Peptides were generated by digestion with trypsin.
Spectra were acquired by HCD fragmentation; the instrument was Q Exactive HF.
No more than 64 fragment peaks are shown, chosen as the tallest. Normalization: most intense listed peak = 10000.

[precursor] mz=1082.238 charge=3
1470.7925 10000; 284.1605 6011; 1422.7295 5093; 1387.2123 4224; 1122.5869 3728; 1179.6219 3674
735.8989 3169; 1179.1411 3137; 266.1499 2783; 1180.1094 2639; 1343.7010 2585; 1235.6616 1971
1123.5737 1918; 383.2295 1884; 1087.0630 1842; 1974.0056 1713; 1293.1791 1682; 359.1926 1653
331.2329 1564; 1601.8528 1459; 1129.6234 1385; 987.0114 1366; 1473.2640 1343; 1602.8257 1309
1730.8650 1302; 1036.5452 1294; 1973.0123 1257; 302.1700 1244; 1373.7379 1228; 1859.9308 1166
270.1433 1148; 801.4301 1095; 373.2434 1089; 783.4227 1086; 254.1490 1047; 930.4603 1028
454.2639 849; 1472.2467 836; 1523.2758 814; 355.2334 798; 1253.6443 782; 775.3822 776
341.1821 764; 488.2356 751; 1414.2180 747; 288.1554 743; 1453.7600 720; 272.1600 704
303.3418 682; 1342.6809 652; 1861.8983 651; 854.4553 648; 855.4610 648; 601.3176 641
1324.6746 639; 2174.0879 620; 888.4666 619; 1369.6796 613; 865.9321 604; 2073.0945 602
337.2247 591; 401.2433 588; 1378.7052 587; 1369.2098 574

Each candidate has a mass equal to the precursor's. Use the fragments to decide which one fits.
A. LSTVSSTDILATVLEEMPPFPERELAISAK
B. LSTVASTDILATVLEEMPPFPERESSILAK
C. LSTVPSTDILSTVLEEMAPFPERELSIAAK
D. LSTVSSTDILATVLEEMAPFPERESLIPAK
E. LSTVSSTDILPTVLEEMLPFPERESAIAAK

Result: B, LSTVASTDILATVLEEMPPFPERESSILAK. A count of matched b and y ions gives 7 for A, 27 for B, 5 for C, 4 for D and 5 for E.

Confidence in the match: very high
Annotated peaks: int TVA-18 at 254.15; int STV-18 at 270.14; int TVA at 272.16; b3-18 at 284.16; int STV at 288.16; b3 at 302.17; y3 at 331.23; int STVA at 359.19; a4 at 373.24; b4-18 at 383.23; b4 at 401.24; b5-18 at 454.26; y13^2+ at 735.90; b8 at 775.38; y14^2+ at 801.43; y15^2+ at 865.93; b9 at 888.47; y16^2+ at 930.46; y17^2+ at 987.01; y18^2+ at 1036.55; y19^2+ at 1087.06; y20^2+ at 1122.59; y10 at 1129.62; y21^2+ at 1179.14; y22^2+ at 1235.66; y23^2+ at 1293.18; y24^2+ at 1343.70; y12 at 1373.74; y25-17^2+ at 1378.71; y25^2+ at 1387.21; y26-17^2+ at 1414.22; y26^2+ at 1422.73; y13-17 at 1453.76; y13 at 1470.79; y27^2+ at 1472.25; y14 at 1601.85; y15 at 1730.87; y16 at 1859.93; y17 at 1973.01; y17 13C at 1974.01